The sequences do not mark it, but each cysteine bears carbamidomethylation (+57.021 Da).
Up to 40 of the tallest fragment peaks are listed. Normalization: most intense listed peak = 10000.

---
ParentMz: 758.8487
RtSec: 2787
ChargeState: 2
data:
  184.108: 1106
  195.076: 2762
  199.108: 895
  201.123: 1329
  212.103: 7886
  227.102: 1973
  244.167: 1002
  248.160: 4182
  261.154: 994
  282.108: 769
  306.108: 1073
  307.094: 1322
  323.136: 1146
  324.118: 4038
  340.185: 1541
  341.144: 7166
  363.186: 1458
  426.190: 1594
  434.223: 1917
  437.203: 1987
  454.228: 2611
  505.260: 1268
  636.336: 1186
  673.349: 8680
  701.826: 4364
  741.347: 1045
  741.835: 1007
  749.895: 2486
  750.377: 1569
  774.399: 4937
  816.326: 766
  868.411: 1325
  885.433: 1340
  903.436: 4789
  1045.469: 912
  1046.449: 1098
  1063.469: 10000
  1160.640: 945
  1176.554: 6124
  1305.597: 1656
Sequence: NPELCETPAAADTK (99%)
Modified residues: only the fixed ones; Molecular formula: C62H101N17O25S; Monoisotopic mass: 1515.6875 Da; Precursor mass error: -3.1 ppm; Intensity explained: 82%; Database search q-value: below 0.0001; Organism: Cricetulus griseus
Ion assignments:
mz,ion
1063.47,y10
673.35,y7
212.10,b2
341.14,b3
1176.55,y11
774.40,y8
903.44,y9
701.83,y13^2+
248.16,y2
324.12,b3-NH3
195.08,b2-NH3
454.23,b4
437.20,b4-NH3
227.10,internal PE
434.22,y4
1305.60,y12
340.19,internal PEL
363.19,y3
885.43,y9-H2O
505.26,y5
323.14,b3-H2O
184.11,a2
1046.45,y10-NH3
1045.47,y10-H2O
199.11,internal TP

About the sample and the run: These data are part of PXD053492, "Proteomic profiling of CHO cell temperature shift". The sample was obtained from Cricetulus griseus. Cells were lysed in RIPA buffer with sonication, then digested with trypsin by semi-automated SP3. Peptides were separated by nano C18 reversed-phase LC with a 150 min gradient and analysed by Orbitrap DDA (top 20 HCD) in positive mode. Recorded for this sample: strain: CHO-K1 (monoclonal antibody producing); material: cells; medium: SFM-II; treatment: 37 °C (no shift). Proteins were digested with trypsin. Spectra were acquired by HCD fragmentation; the instrument was Orbitrap Eclipse.